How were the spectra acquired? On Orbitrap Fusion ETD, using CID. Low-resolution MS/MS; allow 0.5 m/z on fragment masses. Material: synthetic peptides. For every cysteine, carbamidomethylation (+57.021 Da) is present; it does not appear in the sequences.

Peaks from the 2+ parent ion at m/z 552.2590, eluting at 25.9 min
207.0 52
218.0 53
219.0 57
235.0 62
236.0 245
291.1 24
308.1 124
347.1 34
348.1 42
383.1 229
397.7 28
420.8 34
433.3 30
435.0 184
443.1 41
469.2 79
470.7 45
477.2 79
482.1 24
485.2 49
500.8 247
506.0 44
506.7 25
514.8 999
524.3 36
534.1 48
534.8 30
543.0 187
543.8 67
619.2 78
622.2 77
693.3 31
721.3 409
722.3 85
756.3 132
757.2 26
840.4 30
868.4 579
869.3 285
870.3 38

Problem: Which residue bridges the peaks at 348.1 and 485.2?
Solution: Taking the difference yields 137.1, in agreement with histidine (H), residue mass 137.1.

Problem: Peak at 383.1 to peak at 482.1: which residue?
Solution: A residue mass of 99.1, that of valine (V), matches the observed gap of 99.0.

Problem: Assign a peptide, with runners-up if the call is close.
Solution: YALHHVFCG
ID confidence: almost certain, 99%
Close rivals: none

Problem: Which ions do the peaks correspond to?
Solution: 514.8 = b8^2, 868.4 = b7, 721.3 = b6, 869.3 = y7, 236.0 = y2, 383.1 = y3, 543.0 = parent-H2O^2, 435.0 = y7^2 or b7^2, 756.3 = y6, 722.3 = b6 isotope, 619.2 = y5, 622.2 = b5, 235.0 = b2, 219.0 = y2-NH3, 207.0 = a2, 485.2 = b4, 470.7 = y8^2, 348.1 = b3, 870.3 = y7 isotope, 693.3 = a6, 840.4 = a7, 757.2 = y6 isotope, 482.1 = y4

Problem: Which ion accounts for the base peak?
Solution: m/z 514.8 is identified as b8^2, representing the first 8 residues (YALHHVFC), charge 2+.